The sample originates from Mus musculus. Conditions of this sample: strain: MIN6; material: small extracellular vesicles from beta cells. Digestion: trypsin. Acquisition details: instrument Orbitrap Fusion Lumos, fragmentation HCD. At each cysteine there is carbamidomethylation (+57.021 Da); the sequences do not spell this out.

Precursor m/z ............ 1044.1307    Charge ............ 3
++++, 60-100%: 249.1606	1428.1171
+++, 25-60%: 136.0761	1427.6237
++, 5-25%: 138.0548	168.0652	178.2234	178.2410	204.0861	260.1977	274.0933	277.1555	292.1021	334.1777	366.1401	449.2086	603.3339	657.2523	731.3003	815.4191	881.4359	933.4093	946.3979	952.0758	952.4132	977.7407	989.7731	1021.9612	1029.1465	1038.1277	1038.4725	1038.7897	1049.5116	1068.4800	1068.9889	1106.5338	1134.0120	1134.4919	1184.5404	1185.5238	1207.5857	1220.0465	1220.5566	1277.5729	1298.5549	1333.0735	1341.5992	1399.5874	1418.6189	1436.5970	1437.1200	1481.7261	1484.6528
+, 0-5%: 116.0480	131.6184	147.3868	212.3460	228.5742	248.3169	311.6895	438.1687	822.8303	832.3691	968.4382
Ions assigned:
y(2): 260.1977
y(5): 603.3339
y(7): 815.4191
y(9): 1049.5116
y(10): 1106.5338
y(11): 1207.5857
y(17)++: 968.4382
y(19)++: 1068.4800
y(20)++: 1134.0120
y(21)++: 1184.5404
y(22)++: 1220.0465
y(23)++: 1277.5729
y(24)++: 1341.5992
y(26)++: 1427.6237
y(27)+++: 989.7731
b(2): 277.1555
b(3): 334.1777
b(4): 449.2086
y(24)-NH3++: 1333.0735
y(26)-H2O++: 1418.6189
a(2): 249.1606
precursor-H2O+++: 1038.1277
precursor-NH3+++: 1038.4725
immonium Y: 136.0761
y(19)++ isotope: 1068.9889
y(22)++ isotope: 1220.5566
y(26)++ isotope: 1428.1171
Best candidate: YLGDQDATMSILDISMMTGFSPDVEDLK with a potassium ion in place of a proton (+37.956 Da) (unlocalised)
Certainty: fairly confident
Neutral mass: 3129.370 Da